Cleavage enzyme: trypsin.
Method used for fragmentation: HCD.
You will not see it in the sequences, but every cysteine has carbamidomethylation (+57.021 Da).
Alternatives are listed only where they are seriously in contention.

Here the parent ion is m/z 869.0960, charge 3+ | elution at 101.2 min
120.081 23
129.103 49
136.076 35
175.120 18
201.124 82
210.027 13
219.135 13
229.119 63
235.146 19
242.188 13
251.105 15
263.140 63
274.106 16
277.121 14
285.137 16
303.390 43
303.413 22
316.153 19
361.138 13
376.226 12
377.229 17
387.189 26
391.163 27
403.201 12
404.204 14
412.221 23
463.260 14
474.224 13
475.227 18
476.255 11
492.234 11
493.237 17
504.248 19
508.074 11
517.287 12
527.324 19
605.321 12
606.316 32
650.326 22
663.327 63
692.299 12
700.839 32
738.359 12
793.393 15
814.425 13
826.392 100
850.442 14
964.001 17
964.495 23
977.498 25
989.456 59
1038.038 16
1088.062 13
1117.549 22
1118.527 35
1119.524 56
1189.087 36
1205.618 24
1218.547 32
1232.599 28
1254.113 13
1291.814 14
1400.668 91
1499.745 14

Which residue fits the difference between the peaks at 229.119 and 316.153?
Gap: 87.034 | Match: serine (S) | Residue mass: 87.032

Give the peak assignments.
Imm-F at 120.08 | Imm-Y at 136.08 | y1+ at 175.12 | a2+ at 201.12 | b2+ at 229.12 | internal LK at 242.19 | b3+ at 316.15 | internal PADK at 412.22 | y5+ at 606.32 | y6+ at 663.33 | y12++ at 700.84 | y14++ at 814.43 | y7+ at 826.39 | y17++ at 964.00 | y17++ isotope at 964.50 | y8+ at 989.46 | y19++ at 1088.06 | y9+ at 1117.55 | y21++ at 1189.09 | b11+ at 1205.62 | y10+ at 1232.60 | y12+ at 1400.67 | y13+ at 1499.75

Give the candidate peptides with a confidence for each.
{"VESDTFGELKVPADKYYGAQTMR": "99%"}
Apparently also in the isolation window: FENLIGQQLHYCGR/2 at m/z 867.93, with b2+ at 277.12 | b3+ at 391.16 | b4+ at 504.25 | y5+ at 692.30 | y9+ at 1118.53